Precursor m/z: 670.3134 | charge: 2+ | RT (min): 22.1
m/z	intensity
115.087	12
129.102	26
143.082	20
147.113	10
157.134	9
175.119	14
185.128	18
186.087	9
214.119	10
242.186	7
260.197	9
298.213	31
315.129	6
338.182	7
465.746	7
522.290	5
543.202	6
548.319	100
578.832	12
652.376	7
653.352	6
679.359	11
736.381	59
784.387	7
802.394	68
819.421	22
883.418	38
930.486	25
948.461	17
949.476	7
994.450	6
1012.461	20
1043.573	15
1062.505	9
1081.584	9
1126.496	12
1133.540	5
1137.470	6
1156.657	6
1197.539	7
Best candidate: AAANEM[Oxidation]GMPLYR (prob. 0.99)
Molecular formula: C56H90N16O18S2
Precursor mass error: +4.6 ppm
Cleavages seen: 9 of 11
Taxon: Cellulophaga lytica
Observed mass: 1338.612 Da
Order taken from the database: P9-L10
Peaks accounted for:
115.09 → a2
143.08 → b2
175.12 → y1
186.09 → internal AN
214.12 → b3
315.13 → internal ANE
338.18 → y2
548.32 → y4
679.36 → y5
736.38 → y6
819.42 → y7-CH4SO
883.42 → y7
948.46 → y8-CH4SO
994.45 → y8-H2O
1012.46 → y8
1062.51 → y9-CH4SO
1126.50 → y9
1133.54 → y10-CH4SO
1197.54 → y10
Likely interfering peptide: ALLLKPNDSEIK/2 at m/z 670.90, with y1 147.11, b2 185.13, y2 260.20, b3 298.21, y7 802.39, y8 930.49, y9 1043.57, b10 1081.58, y10 1156.66

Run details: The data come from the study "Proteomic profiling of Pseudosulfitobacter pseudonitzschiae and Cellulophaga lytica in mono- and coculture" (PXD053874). The study covers Cellulophaga lytica and Pseudosulfitobacter pseudonitzschiae. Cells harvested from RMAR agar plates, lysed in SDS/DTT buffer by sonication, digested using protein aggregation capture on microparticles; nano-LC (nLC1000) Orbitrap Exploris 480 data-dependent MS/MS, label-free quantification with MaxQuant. Sample conditions: material: cells from agar colonies; medium: RMAR agar (1.2% agar). Digestion protease: trypsin. Spectra were acquired by HCD fragmentation; the instrument was Orbitrap Exploris 480.